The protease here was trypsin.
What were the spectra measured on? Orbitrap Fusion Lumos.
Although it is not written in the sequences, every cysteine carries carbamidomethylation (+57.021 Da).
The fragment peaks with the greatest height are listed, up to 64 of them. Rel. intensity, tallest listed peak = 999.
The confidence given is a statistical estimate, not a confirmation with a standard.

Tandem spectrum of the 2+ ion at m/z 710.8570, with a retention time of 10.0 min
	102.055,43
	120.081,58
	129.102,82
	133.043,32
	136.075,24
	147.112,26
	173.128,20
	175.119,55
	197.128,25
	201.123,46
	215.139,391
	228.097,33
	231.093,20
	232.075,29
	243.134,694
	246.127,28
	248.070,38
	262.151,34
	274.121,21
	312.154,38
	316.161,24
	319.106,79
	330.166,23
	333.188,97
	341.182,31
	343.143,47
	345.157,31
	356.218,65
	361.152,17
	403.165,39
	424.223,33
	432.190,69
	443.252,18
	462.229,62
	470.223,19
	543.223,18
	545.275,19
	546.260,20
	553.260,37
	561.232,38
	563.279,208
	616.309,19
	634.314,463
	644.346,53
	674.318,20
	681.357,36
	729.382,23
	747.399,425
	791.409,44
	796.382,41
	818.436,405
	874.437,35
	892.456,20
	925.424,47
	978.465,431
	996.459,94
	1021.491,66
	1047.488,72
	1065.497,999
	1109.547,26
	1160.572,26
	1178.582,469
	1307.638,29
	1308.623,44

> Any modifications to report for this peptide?
No.

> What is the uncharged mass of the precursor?
It is 1419.699 Da, since (m/z − 1.00728) × 2 gives that value.

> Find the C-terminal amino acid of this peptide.
The residue is arginine (R).

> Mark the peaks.
* 175.119 = y(1) +R
* 262.151 = y(2) +S
* 333.188 = y(3) +A
* 462.229 = y(4) +E
* 563.279 = y(5) +T
* 634.314 = y(6) +A
* 747.399 = y(7) +L
* 818.436 = y(8) +A
* 978.465 = y(9) +C
* 1065.497 = y(10) +S
* 1178.582 = y(11) +I
* 243.134 = b(2) +IE
* 356.218 = b(3) +I
* 443.252 = b(4) +S
* 674.318 = b(6) +CA
* 316.161 = y(3)-NH3
* 616.309 = y(6)-H2O
* 729.382 = y(7)-H2O
* 1047.488 = y(10)-H2O
* 1160.572 = y(11)-H2O
* 215.139 = a(2)
* 173.128 = internal IS-CO
* 201.123 = internal IS
* 232.075 = internal CA
* 248.070 = internal SC
* 312.154 = internal EIS-H2O
* 319.106 = internal SCA
* 330.166 = internal EIS
* 343.143 = internal ISC-H2O
* 345.157 = internal CAL
* 361.152 = internal ISC
* 432.190 = internal ISCA
* 102.055 = Imm-E
* 133.043 = Imm-C(cam)

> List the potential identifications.
IEISCALATEASR (99%)

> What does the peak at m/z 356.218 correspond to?
The annotation at m/z 356.218 is b(3), which stands for the first 3 residues (IEI), charge 1+.

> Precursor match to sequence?
Calculated m/z: 710.8587; error: -2.3 ppm.

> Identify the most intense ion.
What appears at m/z 1065.497 is y(10), namely the last 10 residues (SCALATEASR), charge 1+.